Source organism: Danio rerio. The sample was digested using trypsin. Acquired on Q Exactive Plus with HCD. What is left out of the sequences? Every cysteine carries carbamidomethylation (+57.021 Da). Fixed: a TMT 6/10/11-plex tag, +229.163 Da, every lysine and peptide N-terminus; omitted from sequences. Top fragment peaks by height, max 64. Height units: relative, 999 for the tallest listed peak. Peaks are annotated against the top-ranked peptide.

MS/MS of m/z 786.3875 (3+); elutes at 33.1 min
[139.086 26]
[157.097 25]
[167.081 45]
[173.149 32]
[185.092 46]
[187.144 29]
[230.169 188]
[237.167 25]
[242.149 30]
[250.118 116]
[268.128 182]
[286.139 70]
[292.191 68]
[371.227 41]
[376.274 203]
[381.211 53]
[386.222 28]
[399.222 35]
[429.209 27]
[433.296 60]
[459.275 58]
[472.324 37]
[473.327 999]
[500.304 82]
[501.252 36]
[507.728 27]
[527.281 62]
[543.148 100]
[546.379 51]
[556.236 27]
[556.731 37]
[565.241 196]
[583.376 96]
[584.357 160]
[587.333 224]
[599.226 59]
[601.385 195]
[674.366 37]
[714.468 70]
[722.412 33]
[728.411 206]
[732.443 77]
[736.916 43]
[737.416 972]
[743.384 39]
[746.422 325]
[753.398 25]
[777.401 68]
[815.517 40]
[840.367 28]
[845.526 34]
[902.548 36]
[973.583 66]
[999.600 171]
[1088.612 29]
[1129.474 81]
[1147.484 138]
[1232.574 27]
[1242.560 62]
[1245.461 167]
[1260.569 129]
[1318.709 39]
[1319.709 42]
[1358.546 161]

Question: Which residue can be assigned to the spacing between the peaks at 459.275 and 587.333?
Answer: It works out to 128.058, which fits glutamine (Q) (residue mass 128.059).

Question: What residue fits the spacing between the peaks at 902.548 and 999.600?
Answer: Here the gap is 97.052, a match for proline (P) with its residue mass of 97.053.

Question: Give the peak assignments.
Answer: 473.327 y2, 587.333 b3, 376.274 y1, 601.385 y3, 230.169 cleaved tag, 268.128 internal PST-18, 999.600 y7, 1245.461 b8, 1358.546 b9, 584.357 y3-17, 1147.484 b8-98, 1260.569 b9-98, 583.376 y3-18, 500.304 y7^2+, 286.139 internal PST, 714.468 y4, 527.281 internal PSTIQ, 459.275 b2, 185.092 internal PS, 167.081 internal PS-18, 815.517 y5, 743.384 b5-98, 674.366 b4, 902.548 y6, 399.222 internal LPST, 242.149 internal IQ, 237.167 y2^2+, 157.097 internal PS-28

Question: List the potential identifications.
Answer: TQQSS[Phospho]CEDLPSTIQPK
Conf.: 95%

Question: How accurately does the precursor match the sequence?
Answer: theoretical_mz=786.3869; error=+0.8 ppm.

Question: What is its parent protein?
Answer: Peripheral plasma membrane protein CASK (caska, A0A8M6Z2H1), residues 574 to 589.